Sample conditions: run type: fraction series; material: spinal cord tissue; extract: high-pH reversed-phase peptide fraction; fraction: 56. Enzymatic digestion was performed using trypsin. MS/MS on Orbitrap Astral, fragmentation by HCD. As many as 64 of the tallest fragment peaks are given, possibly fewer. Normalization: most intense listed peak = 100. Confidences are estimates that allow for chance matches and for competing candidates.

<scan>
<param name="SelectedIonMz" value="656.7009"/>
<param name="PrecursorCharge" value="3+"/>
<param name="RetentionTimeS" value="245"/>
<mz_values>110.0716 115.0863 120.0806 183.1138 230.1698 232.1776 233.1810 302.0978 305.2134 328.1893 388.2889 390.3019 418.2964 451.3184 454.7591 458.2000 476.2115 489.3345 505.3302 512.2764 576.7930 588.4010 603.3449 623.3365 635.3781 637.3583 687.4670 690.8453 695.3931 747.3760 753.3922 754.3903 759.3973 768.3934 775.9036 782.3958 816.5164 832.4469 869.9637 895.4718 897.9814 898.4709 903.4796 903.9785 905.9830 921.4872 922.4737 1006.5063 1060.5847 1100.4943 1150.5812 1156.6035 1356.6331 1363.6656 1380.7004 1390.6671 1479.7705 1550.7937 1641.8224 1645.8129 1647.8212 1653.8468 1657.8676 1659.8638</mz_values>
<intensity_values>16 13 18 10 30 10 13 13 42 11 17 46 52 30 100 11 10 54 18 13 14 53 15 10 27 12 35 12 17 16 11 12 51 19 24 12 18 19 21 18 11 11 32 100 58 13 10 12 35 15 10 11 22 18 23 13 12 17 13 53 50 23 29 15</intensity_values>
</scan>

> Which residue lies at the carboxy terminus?
K (lysine).

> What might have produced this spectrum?
[+304.2071]-IAVVEEDGREDK[+304.2071]
ID confidence: 99%
Runners-up: -

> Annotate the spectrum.
454.76,y5++
489.33,b2
588.40,b3
418.30,b1
759.40,b11++
390.30,a1
305.21,whole tag
687.47,b4
1060.58,b7
451.32,y1
775.90,y11++
1380.70,y9
1363.67,y9-NH3
816.52,b5
1550.79,y11
695.39,y3
576.79,y7++
512.28,y6++
302.10,internal-EDG
1006.51,y6-NH3
1479.77,y10
637.36,b9++
690.85,y9++
328.19,internal-VVE
458.20,internal-EDGR

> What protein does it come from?
Liprin-alpha-2 (PPFIA2, O75334), residues 755 to 766.

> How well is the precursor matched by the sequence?
Calculated m/z: 656.7013; error: -0.6 ppm.

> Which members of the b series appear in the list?
b1, b2, b3, b4, b5, b7, b9 and b11.

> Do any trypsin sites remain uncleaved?
The count is 1, after R9.